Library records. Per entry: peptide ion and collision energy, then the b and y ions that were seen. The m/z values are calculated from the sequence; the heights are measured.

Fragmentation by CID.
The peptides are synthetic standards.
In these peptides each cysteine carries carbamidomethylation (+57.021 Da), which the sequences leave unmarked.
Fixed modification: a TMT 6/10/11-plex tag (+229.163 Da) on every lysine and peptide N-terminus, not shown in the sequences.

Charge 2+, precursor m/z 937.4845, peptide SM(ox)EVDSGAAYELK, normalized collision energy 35
(376.28,60) "y1"
(489.36,40) "y2"
(807.38,80) "b5"
(852.50,20) "y5"
(894.41,20) "b6"
(1067.59,100) "y8"
(1281.69,20) "y10"

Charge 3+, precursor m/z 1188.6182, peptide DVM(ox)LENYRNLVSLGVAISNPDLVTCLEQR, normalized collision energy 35
(705.33,2) "y5"
(796.92,3) "b11^2+"
(806.38,6) "y6"
(808.41,2) "y14^2+"
(833.43,2) "b5"
(840.43,2) "b12^2+"
(896.98,3) "b13^2+"
(905.45,3) "y7"
(925.49,7) "b14^2+"
(943.00,6) "y17^2+"
(975.02,12) "b15^2+"
(986.51,2) "y18^2+"
(1010.54,12) "b16^2+"
(1018.53,17) "y8"
(1036.05,4) "y19^2+"
(1067.08,15) "b17^2+"
(1092.59,2) "y20^2+"
(1110.53,13) "b7"
(1133.56,3) "y9"
(1149.61,2) "y21^2+"
(1167.62,100) "b19^2+"
(1216.15,1) "b20^2+"
(1227.66,1) "y22^2+"
(1230.61,22) "y10"
(1273.66,15) "b21^2+"
(1309.19,1) "y23^2+"
(1330.20,2) "b22^2+"
(1344.66,7) "y11"
(1366.21,6) "y24^2+"
(1379.74,4) "b23^2+"
(1380.68,3) "b9"
(1430.26,1) "b24^2+"
(1430.73,2) "y25^2+"
(1431.69,17) "y12"
(1487.28,3) "y26^2+"
(1544.77,8) "y13"
(1560.79,2) "y27^2+"
(1566.82,2) "b26^2+"
(1592.83,2) "b11"
(1610.33,4) "y28^2+"
(1615.81,6) "y14"
(1631.34,5) "b27^2+"
(1714.88,1) "y15"
(1771.90,3) "y16"
(1792.95,2) "b13"
(1884.98,1) "y17"
(1972.02,2) "y18"

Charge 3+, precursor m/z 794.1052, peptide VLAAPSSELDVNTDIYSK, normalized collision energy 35
(329.24,8) "b1"
(376.28,43) "y1"
(427.74,6) "y5^2+"
(442.32,6) "b2"
(463.31,55) "y2"
(478.27,2) "y6^2+"
(513.36,15) "b3"
(535.29,4) "y7^2+"
(584.40,63) "b4"
(626.37,100) "y3"
(642.34,4) "y9^2+"
(681.45,2) "b5"
(698.88,3) "y10^2+"
(739.46,18) "y4"
(768.48,12) "b6"
(850.43,3) "y13^2+"
(854.48,29) "y5"
(855.51,19) "b7"
(898.96,3) "y14^2+"
(934.48,4) "y15^2+"
(955.53,13) "y6"
(970.00,1) "y16^2+"
(984.56,14) "b8"
(1069.57,22) "y7"
(1097.64,14) "b9"
(1168.64,2) "y8"
(1212.67,15) "b10"
(1283.67,2) "y9"
(1311.74,27) "b11"
(1425.78,3) "b12"

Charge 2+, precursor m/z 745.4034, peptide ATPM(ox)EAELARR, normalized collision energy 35
(515.34,17) "y4"
(658.35,17) "b10^2+"
(715.42,100) "y6"
(1315.69,50) "b10"

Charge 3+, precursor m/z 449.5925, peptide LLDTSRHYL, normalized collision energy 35
(295.17,14) "y2"
(343.25,4) "b1"
(388.71,100) "y6^2+"
(432.22,11) "y3"
(456.34,4) "b2"
(458.28,12) "b6^2+"
(502.76,4) "y8^2+"
(526.81,88) "b7^2+"
(571.37,62) "b3"
(588.33,4) "y4"
(608.34,48) "b8^2+"
(675.36,4) "y5"

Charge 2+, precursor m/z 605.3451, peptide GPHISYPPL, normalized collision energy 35
(229.15,16) "y2"
(317.70,1) "b4^2+"
(326.21,73) "y3"
(361.21,2) "b5^2+"
(442.75,4) "b6^2+"
(489.27,11) "y4"
(491.27,26) "b7^2+"
(521.30,5) "b3"
(539.80,22) "b8^2+"
(576.30,3) "y5"
(634.39,8) "b4"
(689.39,1) "y6"
(721.42,13) "b5"
(884.48,100) "b6"
(981.54,3) "b7"